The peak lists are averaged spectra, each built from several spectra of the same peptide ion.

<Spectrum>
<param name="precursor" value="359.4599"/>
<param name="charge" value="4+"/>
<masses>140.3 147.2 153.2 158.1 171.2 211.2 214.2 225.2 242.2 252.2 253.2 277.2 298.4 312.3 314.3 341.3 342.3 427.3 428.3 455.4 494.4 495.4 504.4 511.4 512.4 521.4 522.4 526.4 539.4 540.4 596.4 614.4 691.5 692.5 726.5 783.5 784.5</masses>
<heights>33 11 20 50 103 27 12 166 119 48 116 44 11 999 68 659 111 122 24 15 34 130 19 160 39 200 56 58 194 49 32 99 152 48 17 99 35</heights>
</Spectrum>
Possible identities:
1. RLAPTIGISVDHR	confident
Intensity explained: 77%
Fragment annotation: y1-NH3 (158.1), b3++ (171.2), a2 (242.2), b2-H2O (252.2), b2-NH3 (253.2), y2 (312.3), b3 (341.3), y3 (427.3), y3 13C (428.3), a5 (511.4), b5-H2O (521.4), y4 (526.4), b5 (539.4), b5 13C (540.4), y5-NH3 (596.4), b7-H2O (691.5), y6 (726.5), y7 (783.5), y7 13C (784.5)

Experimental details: The material is from Zea mays. Which fragmentation method? HCD. Fragment tolerance: 0.5 m/z.